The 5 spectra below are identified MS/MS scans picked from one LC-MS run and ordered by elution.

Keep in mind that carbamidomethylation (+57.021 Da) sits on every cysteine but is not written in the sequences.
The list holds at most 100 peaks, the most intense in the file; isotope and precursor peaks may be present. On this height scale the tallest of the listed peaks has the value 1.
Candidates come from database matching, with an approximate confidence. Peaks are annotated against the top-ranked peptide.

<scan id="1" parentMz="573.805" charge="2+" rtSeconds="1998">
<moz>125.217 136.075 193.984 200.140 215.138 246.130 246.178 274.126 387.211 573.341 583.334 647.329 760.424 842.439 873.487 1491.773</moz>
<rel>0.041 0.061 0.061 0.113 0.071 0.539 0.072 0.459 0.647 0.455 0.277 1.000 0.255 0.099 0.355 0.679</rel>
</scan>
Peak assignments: [(647.329, "y5"), (873.487, "y7"), (274.126, "b2"), (387.211, "b3"), (246.130, "a2")]
Leading candidate: CLLLPQQM(ox)K
Chance of being right: 0.90
Chemical formula: C49H87N13O14S2

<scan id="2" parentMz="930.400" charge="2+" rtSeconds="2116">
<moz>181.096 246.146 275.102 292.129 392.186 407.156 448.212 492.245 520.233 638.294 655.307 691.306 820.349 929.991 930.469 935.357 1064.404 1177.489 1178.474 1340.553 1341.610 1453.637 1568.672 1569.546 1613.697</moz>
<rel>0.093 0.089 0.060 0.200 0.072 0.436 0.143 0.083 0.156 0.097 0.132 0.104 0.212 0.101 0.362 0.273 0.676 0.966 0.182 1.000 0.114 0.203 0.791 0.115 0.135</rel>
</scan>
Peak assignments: [(448.212, "y4"), (691.306, "y6"), (820.349, "y7"), (935.357, "y8"), (1064.404, "y9"), (1177.489, "y10"), (1340.553, "y11"), (1453.637, "y12"), (1568.672, "y13"), (292.129, "b2"), (407.156, "b3"), (520.233, "b4"), (275.102, "b2-17"), (492.245, "a4")]
Leading candidate: YQDLYIEDEQDGESR
Chance of being right: 0.99
Chemical formula: C78H114N20O33

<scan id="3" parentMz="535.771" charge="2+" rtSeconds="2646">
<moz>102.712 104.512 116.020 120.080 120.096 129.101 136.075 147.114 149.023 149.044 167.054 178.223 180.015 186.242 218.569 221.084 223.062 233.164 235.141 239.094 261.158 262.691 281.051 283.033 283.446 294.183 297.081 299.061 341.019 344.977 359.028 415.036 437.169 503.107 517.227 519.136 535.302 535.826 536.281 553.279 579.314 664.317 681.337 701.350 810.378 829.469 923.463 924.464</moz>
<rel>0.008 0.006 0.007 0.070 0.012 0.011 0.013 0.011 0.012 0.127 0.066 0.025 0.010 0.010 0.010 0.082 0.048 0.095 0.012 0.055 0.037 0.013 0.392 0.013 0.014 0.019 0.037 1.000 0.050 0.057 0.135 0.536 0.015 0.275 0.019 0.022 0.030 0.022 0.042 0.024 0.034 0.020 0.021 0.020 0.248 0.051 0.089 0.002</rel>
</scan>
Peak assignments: [(147.114, "y1"), (294.183, "y2"), (553.279, "y4"), (681.337, "y5"), (810.378, "y6"), (923.463, "y7"), (261.158, "b2"), (129.101, "y1-18"), (664.317, "y5-17"), (233.164, "a2"), (120.080, "imm(F)"), (924.464, "y7 iso1")]
Leading candidate: FLEQCVFK
Chance of being right: 0.99
Chemical formula: C50H75N11O13S

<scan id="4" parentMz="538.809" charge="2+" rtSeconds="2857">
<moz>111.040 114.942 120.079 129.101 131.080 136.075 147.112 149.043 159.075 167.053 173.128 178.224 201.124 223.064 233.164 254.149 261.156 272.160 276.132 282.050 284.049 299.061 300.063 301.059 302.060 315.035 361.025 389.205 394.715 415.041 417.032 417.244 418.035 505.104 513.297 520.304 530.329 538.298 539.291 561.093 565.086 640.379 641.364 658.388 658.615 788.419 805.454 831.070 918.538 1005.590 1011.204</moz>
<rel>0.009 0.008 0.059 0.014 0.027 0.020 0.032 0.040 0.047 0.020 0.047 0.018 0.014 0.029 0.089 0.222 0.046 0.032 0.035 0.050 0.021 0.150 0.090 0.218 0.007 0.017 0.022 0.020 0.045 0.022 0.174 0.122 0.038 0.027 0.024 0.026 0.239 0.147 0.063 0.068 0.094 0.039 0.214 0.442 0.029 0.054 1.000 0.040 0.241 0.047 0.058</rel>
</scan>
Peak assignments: [(147.112, "y1"), (417.244, "y4"), (530.329, "y5"), (658.388, "y6"), (805.454, "y7"), (918.538, "y8"), (159.075, "b2"), (272.160, "b3"), (129.101, "y1-18"), (513.297, "y5-17"), (641.364, "y6-17"), (394.715, "y7-17^2+"), (254.149, "b3-18"), (131.080, "a2"), (173.128, "internal-SL-28"), (201.124, "internal-SL"), (276.132, "internal-FQ"), (120.079, "imm(F)")]
Leading candidate: ASLFQINGVK
Chance of being right: 0.99
Chemical formula: C49H81N13O14

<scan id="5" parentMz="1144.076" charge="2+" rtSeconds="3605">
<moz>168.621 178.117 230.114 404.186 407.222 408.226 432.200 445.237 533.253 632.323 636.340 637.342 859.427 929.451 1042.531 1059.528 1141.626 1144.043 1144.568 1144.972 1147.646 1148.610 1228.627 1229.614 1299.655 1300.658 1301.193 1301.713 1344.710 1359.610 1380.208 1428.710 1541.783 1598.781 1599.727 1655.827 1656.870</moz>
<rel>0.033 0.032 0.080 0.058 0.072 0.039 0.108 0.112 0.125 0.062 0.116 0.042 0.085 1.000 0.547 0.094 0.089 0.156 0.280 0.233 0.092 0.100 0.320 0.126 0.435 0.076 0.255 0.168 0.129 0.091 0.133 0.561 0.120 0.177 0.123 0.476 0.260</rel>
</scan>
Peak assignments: [(533.253, "y4"), (632.323, "y5"), (929.451, "y8"), (1042.531, "y9"), (1228.627, "y11"), (1299.655, "y12"), (1428.710, "y13"), (1541.783, "y14"), (432.200, "b4"), (859.427, "b9"), (1059.528, "b11"), (1655.827, "b17"), (1300.658, "y12 iso1")]
Leading candidate: LACSSLGGLEASVLPAEVTPCR
Chance of being right: 0.90
Chemical formula: C96H163N27O33S2

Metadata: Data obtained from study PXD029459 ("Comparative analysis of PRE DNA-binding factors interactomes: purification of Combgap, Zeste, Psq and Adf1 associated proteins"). Sample from Drosophila melanogaster. The sample: strain: S2 cells; material: nuclear extract; extract: immunoprecipitation eluate. Enzyme: trypsin. MS instrument: Orbitrap Fusion Lumos.